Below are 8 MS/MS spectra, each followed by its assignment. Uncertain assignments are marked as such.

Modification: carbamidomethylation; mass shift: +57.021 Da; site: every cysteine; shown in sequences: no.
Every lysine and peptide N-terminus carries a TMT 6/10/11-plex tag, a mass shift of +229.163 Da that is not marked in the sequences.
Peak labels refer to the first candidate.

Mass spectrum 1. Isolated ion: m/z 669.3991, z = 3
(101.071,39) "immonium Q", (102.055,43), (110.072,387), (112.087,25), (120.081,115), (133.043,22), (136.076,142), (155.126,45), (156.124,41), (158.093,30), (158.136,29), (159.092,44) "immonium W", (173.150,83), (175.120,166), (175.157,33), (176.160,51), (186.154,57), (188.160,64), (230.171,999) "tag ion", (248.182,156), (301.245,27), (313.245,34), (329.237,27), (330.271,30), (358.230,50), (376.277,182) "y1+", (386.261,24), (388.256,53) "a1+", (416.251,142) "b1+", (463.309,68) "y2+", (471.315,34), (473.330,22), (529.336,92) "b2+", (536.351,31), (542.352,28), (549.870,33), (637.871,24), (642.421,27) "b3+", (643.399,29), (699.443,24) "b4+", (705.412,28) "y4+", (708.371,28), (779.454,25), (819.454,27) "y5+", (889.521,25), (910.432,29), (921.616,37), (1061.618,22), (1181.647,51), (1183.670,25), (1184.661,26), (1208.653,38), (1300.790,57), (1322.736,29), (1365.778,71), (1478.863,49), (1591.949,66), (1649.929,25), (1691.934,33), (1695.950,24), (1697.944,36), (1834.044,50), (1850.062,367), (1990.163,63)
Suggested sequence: WLLGMKNNQSK (confidence 90%)
Precursor error: +0.2 ppm
Intensity explained: 36%
Cleavages seen: 8 of 10
Taxon: Homo sapiens
Observed mass: 2005.175 Da
Residues whose order the peaks leave open: M5-K6, N8-Q9

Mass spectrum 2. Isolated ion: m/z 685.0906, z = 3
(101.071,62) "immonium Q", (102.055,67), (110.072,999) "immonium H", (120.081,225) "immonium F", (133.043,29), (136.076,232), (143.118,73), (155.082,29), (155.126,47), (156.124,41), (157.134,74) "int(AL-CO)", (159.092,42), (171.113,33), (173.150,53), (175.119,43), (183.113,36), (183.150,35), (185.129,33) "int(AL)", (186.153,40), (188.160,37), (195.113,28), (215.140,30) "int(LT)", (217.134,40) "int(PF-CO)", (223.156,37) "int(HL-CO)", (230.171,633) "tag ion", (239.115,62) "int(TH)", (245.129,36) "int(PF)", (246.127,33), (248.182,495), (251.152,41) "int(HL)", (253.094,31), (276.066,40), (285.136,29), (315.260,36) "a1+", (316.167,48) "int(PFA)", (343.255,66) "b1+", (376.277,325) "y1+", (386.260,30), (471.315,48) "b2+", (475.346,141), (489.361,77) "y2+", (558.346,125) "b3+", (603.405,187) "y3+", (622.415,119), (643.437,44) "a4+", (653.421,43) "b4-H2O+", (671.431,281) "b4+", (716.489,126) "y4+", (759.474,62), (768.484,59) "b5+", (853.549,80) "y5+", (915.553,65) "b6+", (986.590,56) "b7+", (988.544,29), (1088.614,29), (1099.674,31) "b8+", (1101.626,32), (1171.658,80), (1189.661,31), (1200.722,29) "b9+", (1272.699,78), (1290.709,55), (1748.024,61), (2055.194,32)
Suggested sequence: LQSLPFALTHLNLK (confidence 99%)
Precursor error: -0.1 ppm
Intensity explained: 64%
Cleavages seen: 13 of 13
Taxon: Homo sapiens
Observed mass: 2052.250 Da
Residues whose order the peaks leave open: none

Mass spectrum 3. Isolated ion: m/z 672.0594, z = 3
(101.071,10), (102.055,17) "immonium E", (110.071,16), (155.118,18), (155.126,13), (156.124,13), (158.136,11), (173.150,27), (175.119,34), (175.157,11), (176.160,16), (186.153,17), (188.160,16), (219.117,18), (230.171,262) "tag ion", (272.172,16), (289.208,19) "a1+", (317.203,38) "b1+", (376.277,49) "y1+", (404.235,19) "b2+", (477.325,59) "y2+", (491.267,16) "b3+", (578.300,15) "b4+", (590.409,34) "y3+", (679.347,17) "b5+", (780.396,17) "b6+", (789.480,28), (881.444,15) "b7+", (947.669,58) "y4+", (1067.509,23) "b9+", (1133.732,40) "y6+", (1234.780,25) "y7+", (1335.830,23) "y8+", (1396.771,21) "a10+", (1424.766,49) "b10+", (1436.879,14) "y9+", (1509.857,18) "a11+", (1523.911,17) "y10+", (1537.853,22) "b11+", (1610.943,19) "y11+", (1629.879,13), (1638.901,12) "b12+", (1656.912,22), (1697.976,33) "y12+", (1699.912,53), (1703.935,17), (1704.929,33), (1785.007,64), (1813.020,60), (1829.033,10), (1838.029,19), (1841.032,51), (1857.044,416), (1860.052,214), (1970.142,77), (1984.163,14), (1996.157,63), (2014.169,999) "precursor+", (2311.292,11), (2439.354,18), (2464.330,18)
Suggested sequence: SSSSTTTGEKITK (confidence 99%)
Precursor error: +0.1 ppm
Intensity explained: 58%
Cleavages seen: 11 of 12
Taxon: Homo sapiens
Observed mass: 2013.156 Da
Residues whose order the peaks leave open: G8-E9

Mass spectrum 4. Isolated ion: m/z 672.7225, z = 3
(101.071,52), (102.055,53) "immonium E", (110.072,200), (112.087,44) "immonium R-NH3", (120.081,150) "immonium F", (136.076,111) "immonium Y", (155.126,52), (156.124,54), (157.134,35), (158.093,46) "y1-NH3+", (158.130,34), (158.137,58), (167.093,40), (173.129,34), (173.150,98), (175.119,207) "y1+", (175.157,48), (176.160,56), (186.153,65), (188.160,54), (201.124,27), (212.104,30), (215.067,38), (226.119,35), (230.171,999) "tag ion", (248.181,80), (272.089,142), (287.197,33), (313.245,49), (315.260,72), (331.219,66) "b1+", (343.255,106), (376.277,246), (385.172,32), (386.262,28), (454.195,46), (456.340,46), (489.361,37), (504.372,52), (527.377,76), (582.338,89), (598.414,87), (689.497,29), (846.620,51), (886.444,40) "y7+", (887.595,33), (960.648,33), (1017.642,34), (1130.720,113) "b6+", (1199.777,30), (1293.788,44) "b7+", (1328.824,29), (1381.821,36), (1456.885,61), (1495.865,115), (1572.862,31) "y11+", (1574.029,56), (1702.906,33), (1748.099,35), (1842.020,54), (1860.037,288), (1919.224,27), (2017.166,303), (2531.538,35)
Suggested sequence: TISKLEYSNFSIR (confidence 90%)
Precursor error: -0.0 ppm
Intensity explained: 35%
Cleavages seen: 5 of 12
Taxon: Homo sapiens
Observed mass: 2015.146 Da
Residues whose order the peaks leave open: S3-E6, S8-I12

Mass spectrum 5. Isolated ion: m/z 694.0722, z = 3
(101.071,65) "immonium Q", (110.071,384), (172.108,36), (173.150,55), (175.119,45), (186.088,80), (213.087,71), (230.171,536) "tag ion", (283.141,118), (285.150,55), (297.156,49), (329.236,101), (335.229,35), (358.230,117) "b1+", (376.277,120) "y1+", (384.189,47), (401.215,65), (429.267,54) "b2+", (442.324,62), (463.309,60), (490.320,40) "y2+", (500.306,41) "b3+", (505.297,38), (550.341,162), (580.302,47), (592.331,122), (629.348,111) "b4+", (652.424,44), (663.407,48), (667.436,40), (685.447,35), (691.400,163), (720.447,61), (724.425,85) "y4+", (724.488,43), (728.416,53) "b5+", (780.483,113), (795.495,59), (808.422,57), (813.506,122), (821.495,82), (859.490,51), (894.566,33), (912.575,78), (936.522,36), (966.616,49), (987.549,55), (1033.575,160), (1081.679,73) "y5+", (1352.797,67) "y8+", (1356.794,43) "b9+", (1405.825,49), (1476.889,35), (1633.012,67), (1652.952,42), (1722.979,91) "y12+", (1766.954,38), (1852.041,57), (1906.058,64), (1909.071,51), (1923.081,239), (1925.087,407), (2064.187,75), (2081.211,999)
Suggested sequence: QAAEVAAEKSFNK (confidence 90%)
Precursor error: +0.7 ppm
Intensity explained: 23%
Cleavages seen: 9 of 12
Taxon: Homo sapiens
Observed mass: 2079.195 Da
Residues whose order the peaks leave open: A6-E8, S10-F11

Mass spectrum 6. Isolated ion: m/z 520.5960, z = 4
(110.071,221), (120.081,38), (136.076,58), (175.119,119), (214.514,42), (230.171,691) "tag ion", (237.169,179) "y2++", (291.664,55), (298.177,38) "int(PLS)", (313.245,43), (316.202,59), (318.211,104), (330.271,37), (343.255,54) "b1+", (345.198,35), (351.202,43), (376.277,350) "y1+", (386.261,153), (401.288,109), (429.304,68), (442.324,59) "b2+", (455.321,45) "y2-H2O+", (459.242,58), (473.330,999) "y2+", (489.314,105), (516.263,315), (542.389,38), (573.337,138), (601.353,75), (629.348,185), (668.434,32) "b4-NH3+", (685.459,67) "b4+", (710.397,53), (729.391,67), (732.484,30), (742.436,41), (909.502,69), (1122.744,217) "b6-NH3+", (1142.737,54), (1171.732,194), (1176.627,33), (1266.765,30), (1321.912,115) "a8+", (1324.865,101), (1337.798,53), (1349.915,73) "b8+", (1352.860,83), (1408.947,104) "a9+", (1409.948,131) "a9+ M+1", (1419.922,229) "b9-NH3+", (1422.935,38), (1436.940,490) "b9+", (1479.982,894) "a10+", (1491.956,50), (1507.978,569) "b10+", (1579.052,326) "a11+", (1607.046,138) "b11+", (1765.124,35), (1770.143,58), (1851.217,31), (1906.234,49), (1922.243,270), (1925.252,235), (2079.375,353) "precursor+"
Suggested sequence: LVSRPKPLSAVPK (confidence 99%)
Precursor error: +0.0 ppm
Intensity explained: 63%
Cleavages seen: 8 of 12
Taxon: Homo sapiens
Observed mass: 2078.355 Da
Residues whose order the peaks leave open: S3-R4, P5-L8

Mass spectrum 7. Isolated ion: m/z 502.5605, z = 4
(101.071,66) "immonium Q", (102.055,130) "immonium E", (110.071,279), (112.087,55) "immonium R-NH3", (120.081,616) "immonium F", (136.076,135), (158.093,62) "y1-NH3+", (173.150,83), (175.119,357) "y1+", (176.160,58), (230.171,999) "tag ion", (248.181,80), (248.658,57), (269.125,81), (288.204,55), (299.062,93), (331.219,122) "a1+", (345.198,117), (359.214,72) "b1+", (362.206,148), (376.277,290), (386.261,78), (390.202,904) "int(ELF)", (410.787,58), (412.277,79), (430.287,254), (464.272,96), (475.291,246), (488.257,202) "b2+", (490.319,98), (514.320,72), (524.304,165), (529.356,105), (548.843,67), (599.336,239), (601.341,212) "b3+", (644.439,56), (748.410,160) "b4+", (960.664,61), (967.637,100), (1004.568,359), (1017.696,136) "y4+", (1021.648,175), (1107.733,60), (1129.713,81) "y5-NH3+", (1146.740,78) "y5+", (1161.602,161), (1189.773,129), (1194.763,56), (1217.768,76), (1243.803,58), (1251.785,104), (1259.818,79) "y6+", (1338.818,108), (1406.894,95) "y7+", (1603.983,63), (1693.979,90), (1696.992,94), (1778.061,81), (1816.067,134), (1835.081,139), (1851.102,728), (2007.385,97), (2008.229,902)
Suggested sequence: EELFIEQKKR (confidence 99%)
Precursor error: -0.2 ppm
Intensity explained: 39%
Cleavages seen: 7 of 9
Taxon: Homo sapiens
Observed mass: 2006.213 Da
Residues whose order the peaks leave open: Q7-K9

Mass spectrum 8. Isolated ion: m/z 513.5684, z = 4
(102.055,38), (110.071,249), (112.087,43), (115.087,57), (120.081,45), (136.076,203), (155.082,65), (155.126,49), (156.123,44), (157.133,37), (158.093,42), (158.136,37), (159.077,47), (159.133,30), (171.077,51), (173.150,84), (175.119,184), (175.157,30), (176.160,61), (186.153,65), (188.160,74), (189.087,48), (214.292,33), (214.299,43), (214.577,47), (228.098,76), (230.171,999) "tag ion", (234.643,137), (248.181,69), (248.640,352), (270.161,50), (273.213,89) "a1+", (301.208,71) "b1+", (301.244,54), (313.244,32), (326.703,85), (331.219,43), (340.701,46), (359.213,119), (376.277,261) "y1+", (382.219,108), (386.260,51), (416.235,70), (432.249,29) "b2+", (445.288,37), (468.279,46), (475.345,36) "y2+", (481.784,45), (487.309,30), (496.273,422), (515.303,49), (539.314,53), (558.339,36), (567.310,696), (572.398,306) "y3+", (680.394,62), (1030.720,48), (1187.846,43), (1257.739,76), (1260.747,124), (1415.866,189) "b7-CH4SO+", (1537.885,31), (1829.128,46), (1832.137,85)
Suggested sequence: AMAM(+15.99)KKDPVK (confidence 80%); or AM(+15.99)AMKKDPVK (confidence 10%)
Positional isomers that this scan does not fully resolve.
Taxon: Homo sapiens
Observed mass: 2050.244 Da

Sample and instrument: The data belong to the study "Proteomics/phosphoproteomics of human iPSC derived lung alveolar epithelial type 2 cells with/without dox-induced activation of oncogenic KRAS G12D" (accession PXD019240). The biological material was derived from Homo sapiens. Enzyme used for proteolysis: trypsin. Acquired on Q Exactive HF-X. The peak lists were processed by MaxQuant, which moves fragments of known charge to their 1+ m/z.